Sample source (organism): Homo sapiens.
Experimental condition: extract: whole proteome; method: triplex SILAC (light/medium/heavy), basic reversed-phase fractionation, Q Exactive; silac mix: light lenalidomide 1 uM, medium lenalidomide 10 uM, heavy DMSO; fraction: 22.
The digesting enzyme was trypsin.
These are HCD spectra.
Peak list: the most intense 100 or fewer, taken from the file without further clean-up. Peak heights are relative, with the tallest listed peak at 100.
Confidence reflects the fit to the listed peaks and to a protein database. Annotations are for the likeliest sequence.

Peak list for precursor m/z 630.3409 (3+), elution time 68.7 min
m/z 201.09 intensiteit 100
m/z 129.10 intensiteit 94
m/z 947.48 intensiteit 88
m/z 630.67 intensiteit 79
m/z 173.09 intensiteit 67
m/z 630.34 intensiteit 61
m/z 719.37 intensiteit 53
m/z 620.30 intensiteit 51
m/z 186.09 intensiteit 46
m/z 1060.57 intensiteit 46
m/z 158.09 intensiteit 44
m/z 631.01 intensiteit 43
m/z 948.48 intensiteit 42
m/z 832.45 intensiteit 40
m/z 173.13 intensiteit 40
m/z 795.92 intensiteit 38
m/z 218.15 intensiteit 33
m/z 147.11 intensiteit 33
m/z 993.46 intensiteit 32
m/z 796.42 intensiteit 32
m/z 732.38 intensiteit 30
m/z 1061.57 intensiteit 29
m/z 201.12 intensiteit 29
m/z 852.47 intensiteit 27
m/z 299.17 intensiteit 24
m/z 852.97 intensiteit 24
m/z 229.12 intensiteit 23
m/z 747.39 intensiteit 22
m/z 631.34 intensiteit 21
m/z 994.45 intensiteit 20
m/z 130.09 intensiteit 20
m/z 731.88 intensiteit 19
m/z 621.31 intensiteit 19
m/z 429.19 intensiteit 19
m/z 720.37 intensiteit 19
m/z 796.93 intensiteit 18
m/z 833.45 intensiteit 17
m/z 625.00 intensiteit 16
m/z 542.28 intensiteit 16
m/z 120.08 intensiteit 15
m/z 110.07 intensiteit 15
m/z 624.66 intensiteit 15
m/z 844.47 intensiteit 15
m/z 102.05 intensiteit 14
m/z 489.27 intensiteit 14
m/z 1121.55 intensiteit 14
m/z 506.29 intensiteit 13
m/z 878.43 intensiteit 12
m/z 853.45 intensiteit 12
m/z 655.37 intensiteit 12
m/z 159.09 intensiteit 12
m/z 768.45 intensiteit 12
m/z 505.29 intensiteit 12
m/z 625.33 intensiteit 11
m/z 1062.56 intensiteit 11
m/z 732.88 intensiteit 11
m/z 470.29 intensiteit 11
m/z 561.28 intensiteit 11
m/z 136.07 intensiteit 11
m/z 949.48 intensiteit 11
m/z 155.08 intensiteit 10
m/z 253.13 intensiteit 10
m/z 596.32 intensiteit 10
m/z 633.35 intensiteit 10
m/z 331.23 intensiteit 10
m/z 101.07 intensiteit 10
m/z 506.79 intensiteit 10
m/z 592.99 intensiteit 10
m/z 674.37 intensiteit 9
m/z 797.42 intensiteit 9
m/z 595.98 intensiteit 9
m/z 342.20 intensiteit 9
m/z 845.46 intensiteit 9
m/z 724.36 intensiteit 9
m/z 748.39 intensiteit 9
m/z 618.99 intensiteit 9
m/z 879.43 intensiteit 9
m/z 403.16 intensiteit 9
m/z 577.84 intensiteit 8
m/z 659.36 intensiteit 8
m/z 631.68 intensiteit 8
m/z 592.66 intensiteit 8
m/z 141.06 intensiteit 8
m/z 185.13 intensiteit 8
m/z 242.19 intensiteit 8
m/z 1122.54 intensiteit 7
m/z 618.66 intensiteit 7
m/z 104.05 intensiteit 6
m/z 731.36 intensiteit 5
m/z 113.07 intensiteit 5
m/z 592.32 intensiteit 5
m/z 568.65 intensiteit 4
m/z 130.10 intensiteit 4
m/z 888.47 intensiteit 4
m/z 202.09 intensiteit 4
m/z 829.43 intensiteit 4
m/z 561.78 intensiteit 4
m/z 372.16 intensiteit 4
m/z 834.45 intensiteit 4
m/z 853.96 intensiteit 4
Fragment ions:
- imm Q, 101.07
- imm M, 104.05
- y1-H2O, 129.10
- y1-NH3, 130.09
- y1-H2O isotope, 130.10
- y1, 147.11
- a2, 158.09
- b2, 186.09
- y2-NH3, 201.12
- y2, 218.15
- b3, 299.17
- y3, 331.23
- internal DLL, 342.20
- internal LKDL, 470.29
- y5, 505.29
- b9++, 506.29
- b9++ isotope, 506.79
- b5, 542.28
- y10++, 561.28
- y10++ isotope, 561.78
- y15+++, 568.65
- y16+++, 592.32
- y16+++ isotope, 592.66
- y16+++ 2nd isotope, 592.99
- precursor-NH3+++, 624.66
- precursor-NH3+++ isotope, 625.00
- precursor-NH3+++ 2nd isotope, 625.33
- precursor+++, 630.34
- precursor+++ isotope, 630.67
- precursor+++ 2nd isotope, 631.01
- precursor+++ 3rd isotope, 631.34
- y6, 633.35
- b6, 655.37
- y12++, 674.37
- y13++, 731.88
- y13++ isotope, 732.38
- y13++ 2nd isotope, 732.88
- y7, 747.39
- y7 isotope, 748.39
- b7, 768.45
- y14++, 795.92
- y14++ isotope, 796.42
- y14++ 2nd isotope, 796.93
- y15++, 852.47
- y15++ isotope, 852.97
- y8, 878.43
- y8 isotope, 879.43
- y9, 993.46
- y9 isotope, 994.45
- y10, 1121.55
Peptide candidates:
- NALKDLLKDMNQSSLAK 99%
Mods: none
Molecular formula: C80H141N23O27S
Calculated monoisotopic mass: 1888.0088 Da
Precursor error: -4.2 ppm
Bond coverage: 15 of 16
Protein: DNA-binding protein SATB1 (SATB1, Q01826)
Location: 191-207
Species: Homo sapiens